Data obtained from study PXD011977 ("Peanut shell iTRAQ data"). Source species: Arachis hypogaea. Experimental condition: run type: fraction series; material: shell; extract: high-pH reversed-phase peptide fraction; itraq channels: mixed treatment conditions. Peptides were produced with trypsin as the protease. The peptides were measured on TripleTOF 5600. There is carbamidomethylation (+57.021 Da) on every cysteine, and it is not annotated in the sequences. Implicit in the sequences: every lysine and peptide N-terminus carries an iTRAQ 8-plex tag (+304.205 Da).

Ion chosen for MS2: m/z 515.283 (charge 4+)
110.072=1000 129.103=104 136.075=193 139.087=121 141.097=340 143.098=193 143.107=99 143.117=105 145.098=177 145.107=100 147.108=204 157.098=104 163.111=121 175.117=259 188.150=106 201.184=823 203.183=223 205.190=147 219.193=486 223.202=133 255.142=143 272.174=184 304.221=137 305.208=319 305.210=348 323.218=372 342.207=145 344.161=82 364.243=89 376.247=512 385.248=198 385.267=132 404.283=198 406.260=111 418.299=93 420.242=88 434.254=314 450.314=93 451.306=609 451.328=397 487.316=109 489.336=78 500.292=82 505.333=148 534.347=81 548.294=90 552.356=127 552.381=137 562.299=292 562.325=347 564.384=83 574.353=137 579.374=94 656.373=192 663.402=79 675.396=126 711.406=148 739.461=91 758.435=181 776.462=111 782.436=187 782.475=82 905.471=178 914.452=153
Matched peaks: 305.210 tag ion | 406.260 a1 | 434.254 b1 | 451.328 y1 | 534.347 y2-H2O | 552.356 y2 | 562.325 b3 | 663.402 y3-NH3 | 675.396 b4 | 758.435 b5-H2O | 776.462 b5 | 905.471 b6-H2O
Candidate: EAGITM(ox)AVVADQTK (prob. 90%)
Mods: oxidation on M6; Theoretical neutral mass: 2057.1288 Da; Intensity explained: 19%; Bonds covered: 6 of 13; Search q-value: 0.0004; Observed mass: 2057.103 Da; Order not fixed by the main ion series: A2-G3, M6-Q12